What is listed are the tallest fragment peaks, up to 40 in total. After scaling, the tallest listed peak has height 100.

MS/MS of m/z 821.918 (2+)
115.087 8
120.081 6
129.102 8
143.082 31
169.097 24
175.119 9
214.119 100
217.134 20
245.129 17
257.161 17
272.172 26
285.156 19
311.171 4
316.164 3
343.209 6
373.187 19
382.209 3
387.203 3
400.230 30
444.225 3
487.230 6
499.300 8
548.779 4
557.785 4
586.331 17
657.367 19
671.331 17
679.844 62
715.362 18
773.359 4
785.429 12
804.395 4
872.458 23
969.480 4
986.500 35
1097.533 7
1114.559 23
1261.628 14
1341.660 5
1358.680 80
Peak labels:
| m/z | ion |
|---|---|
| 175.119 | y(1) +R |
| 272.172 | y(2) +P |
| 343.209 | y(3) +A |
| 400.230 | y(4) +G |
| 499.300 | y(5) +V |
| 586.331 | y(6) +S |
| 657.367 | y(7) +A |
| 785.429 | y(8) +Q |
| 872.458 | y(9) +S |
| 986.500 | y(10) +N |
| 1114.559 | y(11) +Q |
| 557.785 | y(11)^2 |
| 1261.628 | y(12) +F |
| 1358.680 | y(13) +P |
| 679.844 | y(13)^2 |
| 715.362 | y(14)^2 +A |
| 143.082 | b(2) +AA |
| 214.119 | b(3) +A |
| 285.156 | b(4) +A |
| 382.209 | b(5) +P |
| 969.480 | y(10)-NH3 |
| 1097.533 | y(11)-NH3 |
| 548.779 | y(11)-H2O^2 |
| 1341.660 | y(13)-NH3 |
| 671.331 | y(13)-NH3^2 |
| 115.087 | a(2) |
| 257.161 | a(4) |
| 169.097 | int. AP |
| 217.134 | int. PF-CO |
| 245.129 | int. PF |
| 311.171 | int. AAAP |
| 316.164 | int. APF |
| 373.187 | int. PFQ |
| 387.203 | int. AAPF |
| 444.225 | int. APFQ |
| 487.230 | int. PFQN |
| 120.081 | imm(F) |
Suggested sequence: AAAAPFQNSQASVGAPR
Assignment confidence: 0.99
Competing matches: -
Modified residues: none
Explained intensity: 98%
Backbone bonds with an ion: 15 of 16
From protein: E1A binding protein p400 (Ep400, F6R9G0)

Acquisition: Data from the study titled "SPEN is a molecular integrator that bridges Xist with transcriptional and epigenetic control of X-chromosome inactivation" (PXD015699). The sample comes from Mus musculus. The sample: material: nuclear extract; extract: GFP-trap immunoprecipitate. Proteolytic enzyme: trypsin. Instrument: Q Exactive HF-X, HCD.